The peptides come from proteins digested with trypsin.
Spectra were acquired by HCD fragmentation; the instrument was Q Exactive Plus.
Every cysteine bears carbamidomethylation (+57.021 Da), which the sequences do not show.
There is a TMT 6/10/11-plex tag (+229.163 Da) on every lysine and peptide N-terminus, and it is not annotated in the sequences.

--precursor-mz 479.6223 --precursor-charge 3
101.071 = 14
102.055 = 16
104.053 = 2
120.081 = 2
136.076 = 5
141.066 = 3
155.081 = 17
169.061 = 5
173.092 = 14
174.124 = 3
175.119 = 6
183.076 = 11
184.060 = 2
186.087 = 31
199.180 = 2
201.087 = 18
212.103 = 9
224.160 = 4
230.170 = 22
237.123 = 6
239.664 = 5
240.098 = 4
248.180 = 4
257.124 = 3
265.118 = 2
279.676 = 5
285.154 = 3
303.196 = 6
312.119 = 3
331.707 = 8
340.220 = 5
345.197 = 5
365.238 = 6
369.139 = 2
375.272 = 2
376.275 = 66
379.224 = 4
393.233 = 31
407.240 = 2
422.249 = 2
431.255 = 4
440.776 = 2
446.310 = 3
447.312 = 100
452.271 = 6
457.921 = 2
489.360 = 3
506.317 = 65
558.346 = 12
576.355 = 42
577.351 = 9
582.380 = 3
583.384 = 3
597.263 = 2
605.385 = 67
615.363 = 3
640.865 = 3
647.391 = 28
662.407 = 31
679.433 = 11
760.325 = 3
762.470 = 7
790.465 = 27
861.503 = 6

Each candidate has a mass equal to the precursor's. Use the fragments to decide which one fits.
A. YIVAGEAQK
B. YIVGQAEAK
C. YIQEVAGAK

B (YIVGQAEAK). Matched b and y ions by option: 4 for A, 11 for B and 5 for C.

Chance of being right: 99%
Assigned peaks:
ion	m/z
y1	376.275
y2	447.312
y2²⁺	224.160
y3	576.355
y4	647.391
b1	393.233
b2	506.317
b3	605.385
b4	662.407
b5	790.465
b6	861.503
y3-H2O	558.346
y3-H2O²⁺	279.676
y5-H2O²⁺	379.224
a1	365.238
a5	762.470
int. AE-CO	173.092
int. AE-H2O	183.076
int. GQ	186.087
int. AE	201.087
int. GQA	257.124
int. VGQ	285.154
imm(Q)	101.071
imm(E)	102.055
imm(Y)	136.076
intact tag	230.170